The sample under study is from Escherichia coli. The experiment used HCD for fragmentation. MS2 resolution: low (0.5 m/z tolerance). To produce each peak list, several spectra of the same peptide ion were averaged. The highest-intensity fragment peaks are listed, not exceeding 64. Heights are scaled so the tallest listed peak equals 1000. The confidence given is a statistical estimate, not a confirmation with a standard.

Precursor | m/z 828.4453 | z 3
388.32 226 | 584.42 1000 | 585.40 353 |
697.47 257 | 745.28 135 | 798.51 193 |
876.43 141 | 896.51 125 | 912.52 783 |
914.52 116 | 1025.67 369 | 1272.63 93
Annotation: {"388.32": "y4", "584.42": "y6", "697.47": "y7", "798.51": "y8", "912.52": "y9", "1025.67": "y10", "876.43": "b9", "1272.63": "b13", "745.28": "b8-H2O", "585.40": "y6 iso1"}
Peptide candidates:
1. AISSGDMTLPDLAWLNTIPVIGAK, 0.90
Explained intensity: 94%
Bond coverage: 8 of 23
Protein match: Putative transport protein YdiK (ydiK, P0AFS7)
Protein positions: 99-122
Organism: Escherichia coli